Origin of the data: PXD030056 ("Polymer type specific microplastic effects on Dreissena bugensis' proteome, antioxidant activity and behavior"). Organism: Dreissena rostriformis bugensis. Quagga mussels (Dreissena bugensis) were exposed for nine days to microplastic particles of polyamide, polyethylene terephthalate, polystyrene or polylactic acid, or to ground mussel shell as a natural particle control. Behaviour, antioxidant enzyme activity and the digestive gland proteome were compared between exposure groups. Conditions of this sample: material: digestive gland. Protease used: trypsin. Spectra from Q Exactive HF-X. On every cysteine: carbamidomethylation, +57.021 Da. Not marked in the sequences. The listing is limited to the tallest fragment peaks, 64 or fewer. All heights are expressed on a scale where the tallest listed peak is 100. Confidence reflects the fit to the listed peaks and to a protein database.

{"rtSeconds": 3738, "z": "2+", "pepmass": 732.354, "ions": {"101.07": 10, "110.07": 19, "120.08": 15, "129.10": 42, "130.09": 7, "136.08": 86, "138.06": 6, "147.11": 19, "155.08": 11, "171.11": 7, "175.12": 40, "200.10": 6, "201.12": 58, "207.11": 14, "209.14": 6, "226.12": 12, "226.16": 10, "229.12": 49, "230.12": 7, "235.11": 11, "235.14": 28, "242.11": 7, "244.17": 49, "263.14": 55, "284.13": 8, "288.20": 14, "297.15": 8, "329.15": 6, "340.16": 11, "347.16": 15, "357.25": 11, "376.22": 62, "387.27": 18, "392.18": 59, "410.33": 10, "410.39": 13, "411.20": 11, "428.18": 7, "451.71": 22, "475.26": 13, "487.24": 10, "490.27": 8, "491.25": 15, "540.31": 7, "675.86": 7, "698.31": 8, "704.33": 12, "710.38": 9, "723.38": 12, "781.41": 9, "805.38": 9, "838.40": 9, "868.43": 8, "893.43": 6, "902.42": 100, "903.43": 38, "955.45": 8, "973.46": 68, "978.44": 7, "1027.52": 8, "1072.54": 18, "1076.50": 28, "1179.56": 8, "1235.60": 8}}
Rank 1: DIYVAPTNDQAEK
Match probability: 0.99
Could also be: nothing close
Modified residues: none
Chemical formula: C63H98N16O24
Intensity explained: 61%
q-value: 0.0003
Measured neutral mass: 1462.693 Da
Peak identities: 101.07 imm. Q, 129.10 y1-H2O, 130.09 y1-NH3, 136.08 imm. Y, 147.11 y1, 171.11 internal-VA, 200.10 internal-QA, 201.12 a2, 229.12 b2, 235.14 internal-YV-CO, 263.14 internal-YV, 329.15 internal-QAE, 376.22 internal-IYV, 392.18 b3, 428.18 internal-PTND, 451.71 y8^2, 475.26 y4, 487.24 y9^2, 491.25 b4, 704.33 y6, 805.38 y7, 902.42 y8, 955.45 y9-H2O, 973.46 y9, 1072.54 y10, 1235.60 y11